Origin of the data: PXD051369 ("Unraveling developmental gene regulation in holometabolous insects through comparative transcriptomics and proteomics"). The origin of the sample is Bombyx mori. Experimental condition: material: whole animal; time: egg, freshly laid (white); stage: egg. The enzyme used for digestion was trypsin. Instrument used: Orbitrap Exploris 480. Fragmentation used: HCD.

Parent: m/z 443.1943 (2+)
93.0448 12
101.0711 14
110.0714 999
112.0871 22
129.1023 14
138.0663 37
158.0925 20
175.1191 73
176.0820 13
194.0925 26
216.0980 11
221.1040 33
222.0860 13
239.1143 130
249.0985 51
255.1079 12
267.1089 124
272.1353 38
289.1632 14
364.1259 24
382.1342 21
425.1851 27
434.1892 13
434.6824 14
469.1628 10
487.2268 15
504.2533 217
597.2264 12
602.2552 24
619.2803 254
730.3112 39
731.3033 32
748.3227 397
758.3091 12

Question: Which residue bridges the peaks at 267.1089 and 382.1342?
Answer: Observed 115.0253, residue mass 115.0269, matched to aspartate (D).

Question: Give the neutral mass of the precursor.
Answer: It is 884.374 Da, since (m/z − 1.00728) × 2 gives that value.

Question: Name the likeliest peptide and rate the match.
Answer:
1. HEDSQNR (confidence 99%)

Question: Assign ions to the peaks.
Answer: {"immonium Q": 101.0711, "immonium H": 110.0714, "immonium R-NH3": 112.0871, "y1-NH3": 158.0925, "y1": 175.1191, "int. SQ": 216.0980, "a2": 239.1143, "b2-H2O": 249.0985, "b2": 267.1089, "y2-NH3": 272.1353, "y2": 289.1632, "b3-H2O": 364.1259, "b3": 382.1342, "prec-H2O++": 434.1892, "prec-NH3++": 434.6824, "b4": 469.1628, "y4-NH3": 487.2268, "y4": 504.2533, "b5": 597.2264, "y5-NH3": 602.2552, "y5": 619.2803, "y6-H2O": 730.3112, "y6": 748.3227}

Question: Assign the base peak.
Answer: For m/z 110.0714, the assignment is immonium H: the immonium ion of histidine.

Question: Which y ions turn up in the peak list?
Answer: y1, y2, y4, y5 and y6.